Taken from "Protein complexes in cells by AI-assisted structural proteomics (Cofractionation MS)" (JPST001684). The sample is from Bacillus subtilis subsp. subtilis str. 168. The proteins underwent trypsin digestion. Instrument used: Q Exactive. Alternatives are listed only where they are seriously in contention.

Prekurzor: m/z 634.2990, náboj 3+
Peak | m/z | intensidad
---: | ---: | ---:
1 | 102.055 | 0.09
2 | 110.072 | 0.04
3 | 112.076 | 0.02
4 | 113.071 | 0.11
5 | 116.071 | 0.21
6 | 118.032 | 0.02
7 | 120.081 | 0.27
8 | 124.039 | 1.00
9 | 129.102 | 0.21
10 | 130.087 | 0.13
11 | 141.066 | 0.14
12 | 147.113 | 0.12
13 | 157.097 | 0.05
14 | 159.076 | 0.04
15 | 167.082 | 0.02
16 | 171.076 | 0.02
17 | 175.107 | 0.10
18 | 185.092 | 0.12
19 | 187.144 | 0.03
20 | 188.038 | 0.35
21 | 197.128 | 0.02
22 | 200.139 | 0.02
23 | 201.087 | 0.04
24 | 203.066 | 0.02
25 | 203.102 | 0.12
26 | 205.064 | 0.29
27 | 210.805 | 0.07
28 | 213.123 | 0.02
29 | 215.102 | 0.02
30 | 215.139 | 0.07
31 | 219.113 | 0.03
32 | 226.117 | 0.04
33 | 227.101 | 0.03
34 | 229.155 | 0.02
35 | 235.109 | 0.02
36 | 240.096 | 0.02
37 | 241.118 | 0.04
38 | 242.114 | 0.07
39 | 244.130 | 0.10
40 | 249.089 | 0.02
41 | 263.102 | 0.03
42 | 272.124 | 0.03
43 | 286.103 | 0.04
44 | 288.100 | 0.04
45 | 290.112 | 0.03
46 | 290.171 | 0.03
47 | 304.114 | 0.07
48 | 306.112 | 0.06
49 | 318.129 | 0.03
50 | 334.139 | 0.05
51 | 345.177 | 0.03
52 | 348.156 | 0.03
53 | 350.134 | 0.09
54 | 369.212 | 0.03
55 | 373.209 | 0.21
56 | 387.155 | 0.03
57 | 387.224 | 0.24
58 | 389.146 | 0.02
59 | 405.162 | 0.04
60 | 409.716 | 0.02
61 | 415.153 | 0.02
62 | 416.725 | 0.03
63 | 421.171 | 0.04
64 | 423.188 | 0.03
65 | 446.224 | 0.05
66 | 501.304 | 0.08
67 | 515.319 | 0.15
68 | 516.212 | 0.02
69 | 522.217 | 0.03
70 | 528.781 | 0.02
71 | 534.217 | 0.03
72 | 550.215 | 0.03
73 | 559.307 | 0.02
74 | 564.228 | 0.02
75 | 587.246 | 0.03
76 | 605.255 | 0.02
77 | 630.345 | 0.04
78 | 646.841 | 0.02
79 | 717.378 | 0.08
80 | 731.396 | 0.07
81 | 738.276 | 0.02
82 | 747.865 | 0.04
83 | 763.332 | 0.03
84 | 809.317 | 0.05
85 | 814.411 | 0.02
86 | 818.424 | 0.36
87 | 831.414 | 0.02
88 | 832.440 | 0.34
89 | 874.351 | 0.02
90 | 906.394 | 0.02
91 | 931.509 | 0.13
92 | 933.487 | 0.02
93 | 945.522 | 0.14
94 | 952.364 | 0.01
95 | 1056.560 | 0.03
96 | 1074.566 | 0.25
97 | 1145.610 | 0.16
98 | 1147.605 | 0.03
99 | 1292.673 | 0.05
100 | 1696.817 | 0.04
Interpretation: GM[+15.9949]TTSDFAEITTDKPE[+14.0157]K
Posterior probability: 90%
PTMs: oxidation on M2 and methylation on E16 | Chemical formula: C80H129N19O32S | Calculated monoisotopic mass: 1899.8772 Da | Precursor error: -1.1 ppm | Explained intensity: 47% | Bonds covered: 14 of 16 | Taxon: Bacillus subtilis | Observed mass: 1899.875 Da
Annotation: 102.055 = Imm-E; 120.081 = Imm-F; 129.102 = y(1)-18; 130.087 = y(1)-17; 141.066 = b(2)-64; 147.113 = y(1); 205.064 = b(2); 242.114 = b(3)-64; 286.103 = int(TSD-18); 288.100 = b(3)-18; 290.171 = y(2); 304.114 = int(TSD); 306.112 = b(3); 318.129 = int(TTD); 334.139 = int(DFA); 345.177 = int(TDK); 348.156 = int(FAE); 350.134 = int(SDF); 369.212 = y(3)-18; 387.224 = y(3); 389.146 = b(4)-18; 405.162 = int(TTSD); 416.725 = y(7)^2+; 421.171 = int(SDFA); 446.224 = int(TTDK); 515.319 = y(4); 528.781 = y(9)-18^2+; 630.345 = y(5); 646.841 = y(11)^2+; 731.396 = y(6); 738.276 = b(7)-18; 747.865 = y(13)^2+; 809.317 = b(8)-18; 832.440 = y(7); 945.522 = y(8); 1056.560 = y(9)-18; 1074.566 = y(9); 1145.610 = y(10); 1292.673 = y(11); 1696.817 = y(15)